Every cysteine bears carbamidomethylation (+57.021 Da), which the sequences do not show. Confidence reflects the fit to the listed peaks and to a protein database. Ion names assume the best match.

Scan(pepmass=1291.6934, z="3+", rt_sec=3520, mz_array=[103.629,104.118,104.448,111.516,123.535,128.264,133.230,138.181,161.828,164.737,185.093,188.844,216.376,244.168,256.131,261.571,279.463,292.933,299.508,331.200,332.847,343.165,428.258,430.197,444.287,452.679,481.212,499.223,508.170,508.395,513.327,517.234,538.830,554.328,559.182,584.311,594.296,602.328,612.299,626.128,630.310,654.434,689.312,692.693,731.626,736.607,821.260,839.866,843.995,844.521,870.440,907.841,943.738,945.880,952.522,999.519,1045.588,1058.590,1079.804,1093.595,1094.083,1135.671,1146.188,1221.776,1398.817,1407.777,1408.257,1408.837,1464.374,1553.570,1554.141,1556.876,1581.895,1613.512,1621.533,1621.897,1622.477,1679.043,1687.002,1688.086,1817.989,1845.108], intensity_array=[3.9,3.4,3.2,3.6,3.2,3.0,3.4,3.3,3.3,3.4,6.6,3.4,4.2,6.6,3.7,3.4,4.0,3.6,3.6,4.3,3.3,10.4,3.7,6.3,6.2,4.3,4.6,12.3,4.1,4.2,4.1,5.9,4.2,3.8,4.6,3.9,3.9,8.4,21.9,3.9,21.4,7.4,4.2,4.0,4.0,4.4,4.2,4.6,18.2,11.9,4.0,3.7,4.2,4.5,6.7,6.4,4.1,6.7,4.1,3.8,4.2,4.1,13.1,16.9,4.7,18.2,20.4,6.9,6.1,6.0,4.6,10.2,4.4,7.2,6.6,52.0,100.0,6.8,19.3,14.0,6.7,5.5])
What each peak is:
185.093 b2
244.168 y2
256.131 b3
331.200 y3
343.165 b4
430.197 b5
444.287 y4
499.223 b6-H2O
517.234 b6
554.328 y11-NH3(2+)
612.299 b7-H2O
630.310 b7
654.434 y6
843.995 y17(2+)
1407.777 y28(2+)
1621.897 y32(2+)
1687.002 y17
Peptide call: SPASSSLPAFLPTTHSPPGPQQPPASLPGLTAQPLLSPK picked at isotope +1, very likely
Chemical formula: C176H279N45O53 | Matched intensity: 33% | Bond coverage: 12 of 38 | Protein: Tensin-1 (TNS1, Q9HBL0) | Protein positions: 938-976 | Order not shown by the fragments: S1-P2, P8-L11, P12-Q22, P23-Q33, P34-L35, P38-K39

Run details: The sample analysed here came from Homo sapiens. Digest: trypsin. Fragmentation was carried out by HCD.